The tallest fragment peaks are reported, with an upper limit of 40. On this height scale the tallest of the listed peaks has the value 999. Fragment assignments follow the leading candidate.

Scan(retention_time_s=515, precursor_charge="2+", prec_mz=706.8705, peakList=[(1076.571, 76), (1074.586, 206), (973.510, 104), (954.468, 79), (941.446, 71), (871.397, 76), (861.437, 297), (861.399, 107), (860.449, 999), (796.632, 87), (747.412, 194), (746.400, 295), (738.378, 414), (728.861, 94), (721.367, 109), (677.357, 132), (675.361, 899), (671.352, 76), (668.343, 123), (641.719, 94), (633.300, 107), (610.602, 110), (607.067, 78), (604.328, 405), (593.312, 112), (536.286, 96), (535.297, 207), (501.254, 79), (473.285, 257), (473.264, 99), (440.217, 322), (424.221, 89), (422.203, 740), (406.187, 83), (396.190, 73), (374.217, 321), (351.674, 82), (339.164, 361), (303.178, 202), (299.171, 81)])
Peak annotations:
299.171 → internal LNA
303.178 → y3
339.164 → b3
374.217 → y4
422.203 → b4-H2O
440.217 → b4
473.285 → y5
535.297 → b5-H2O
593.312 → y12-NH3(2+)
604.328 → y6
675.361 → y7
738.378 → b7
746.400 → y8
860.449 → y9
973.510 → y10
1074.586 → y11
Shortlist:
- (pyro)-QVQTLNAAMVAAGR, probability 99%
Mass error: +1.6 ppm
Explained intensity: 70%
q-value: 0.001
From protein: Beta-xylanase (CHGG_10969, Q2GM35)
Position in protein: 33-46
Protein's organism: Chaetomium globosum
Order not fixed by the main ion series: Q1-Q3, A12-R14

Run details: In terms of species, the sample is from Chaetomium globosum. Sample conditions: material: secretome; medium: Mandels medium with 10 g/L arabinoxylan; extract: streptavidin bead pull-down, tryptic digest. Enzymatic digestion was performed using trypsin. Instrument used: timsTOF HT.